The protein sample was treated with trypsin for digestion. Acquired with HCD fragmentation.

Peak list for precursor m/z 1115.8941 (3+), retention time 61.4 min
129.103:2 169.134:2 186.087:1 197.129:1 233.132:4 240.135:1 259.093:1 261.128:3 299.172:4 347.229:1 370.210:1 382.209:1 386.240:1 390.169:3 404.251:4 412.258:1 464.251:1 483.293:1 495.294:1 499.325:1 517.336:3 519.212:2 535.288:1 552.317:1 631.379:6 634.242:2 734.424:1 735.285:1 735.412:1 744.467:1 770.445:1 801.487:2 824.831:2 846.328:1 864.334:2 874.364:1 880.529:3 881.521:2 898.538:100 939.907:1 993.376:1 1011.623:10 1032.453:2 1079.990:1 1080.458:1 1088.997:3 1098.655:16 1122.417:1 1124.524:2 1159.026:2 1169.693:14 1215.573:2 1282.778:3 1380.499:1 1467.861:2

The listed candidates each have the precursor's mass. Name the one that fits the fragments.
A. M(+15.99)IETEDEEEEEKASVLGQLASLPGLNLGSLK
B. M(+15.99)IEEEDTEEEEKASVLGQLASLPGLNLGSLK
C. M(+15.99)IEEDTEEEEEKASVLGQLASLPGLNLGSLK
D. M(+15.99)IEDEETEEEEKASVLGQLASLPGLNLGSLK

Option C: M(+15.99)IEEDTEEEEEKASVLGQLASLPGLNLGSLK. Ion types: b and y; matched: 24 for A, 24 for B, 26 for C and 24 for D.

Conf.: very high, 99%
Fragment assignments: 898.538 = y9 | 1098.655 = y11 | 1169.693 = y12 | 1011.623 = y10 | 631.379 = y6 | 299.172 = int(LGQ) | 233.132 = a2 | 404.251 = y4 | 1088.997 = b19^2 | 390.169 = b3 | 1282.778 = y13 | 261.128 = b2 | 517.336 = y5 | 880.529 = y9-H2O | 801.487 = y8 | 881.521 = y9-NH3 | 1032.453 = b18^2 | 1124.524 = b20^2 | 1467.861 = y15 | 1159.026 = b21-H2O^2 | 129.103 = y1-H2O | 519.212 = b4 | 1215.573 = b22-H2O^2 | 864.334 = b7 | 634.242 = b5 | 824.831 = b14-H2O^2 | 186.087 = int(GQ) | 993.376 = b8 | 1079.990 = b19-H2O^2 | 347.229 = y3 | 874.364 = b15-H2O^2 | 1122.417 = b9 | 197.129 = b2-CH4SO | 744.467 = y7 | 1380.499 = b11 | 386.240 = y4-H2O | 499.325 = y5-H2O | 735.285 = b6 | 495.294 = int(PGLNL) | 552.317 = int(PGLNLG) | 259.093 = int(EE) | 382.209 = int(PGLN) | 734.424 = y15^2 | 939.907 = b16^2 | 412.258 = int(LGQL) | 370.210 = int(GQLA) | 846.328 = b7-H2O